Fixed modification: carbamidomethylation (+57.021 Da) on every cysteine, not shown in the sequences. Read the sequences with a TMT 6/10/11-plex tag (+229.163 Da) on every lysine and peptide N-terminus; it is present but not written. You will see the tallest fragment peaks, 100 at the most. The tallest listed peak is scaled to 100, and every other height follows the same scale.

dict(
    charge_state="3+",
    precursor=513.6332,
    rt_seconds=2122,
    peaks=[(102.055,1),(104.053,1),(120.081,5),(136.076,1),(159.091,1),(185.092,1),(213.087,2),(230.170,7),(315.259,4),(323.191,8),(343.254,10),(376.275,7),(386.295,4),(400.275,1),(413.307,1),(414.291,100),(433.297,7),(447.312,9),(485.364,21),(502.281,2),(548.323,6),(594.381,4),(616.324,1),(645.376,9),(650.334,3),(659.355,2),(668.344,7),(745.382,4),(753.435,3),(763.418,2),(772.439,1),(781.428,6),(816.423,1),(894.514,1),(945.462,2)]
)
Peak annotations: Imm-Y (136.076) | tag ion (230.170) | y(4)++ (323.191) | y(1) (376.275) | y(2) (433.297) | y(3) (548.323) | y(4) (645.376) | b(4)-H2O (650.334) | b(4) (668.344) | a(5) (753.435) | b(5)-H2O (763.418) | b(5) (781.428) | b(6) (894.514)
Rank 1: TYSSILPDGK (prob. 99%)
PTMs: only the fixed ones; Theoretical neutral mass: 1537.8758 Da; Precursor mass error: +1.3 ppm; Intensity explained: 28%; Neutral mass: 1537.878 Da; Residues whose order the peaks leave open: T1-S4
Likely interfering peptide: GGTGWGAEFAK [z=3] - y(2) (447.312) | b(4) (502.281) | y(3) (594.381) | b(6) (745.382) | b(7) (816.423) | b(8) (945.462)

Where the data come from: The sample was obtained from Oceanidesulfovibrio marinus. The sample: run type: fraction series; strain: CS1; material: cells. Digestion of the proteins employed trypsin. The mass spectrometer used was Q Exactive Plus, with HCD as the fragmentation method.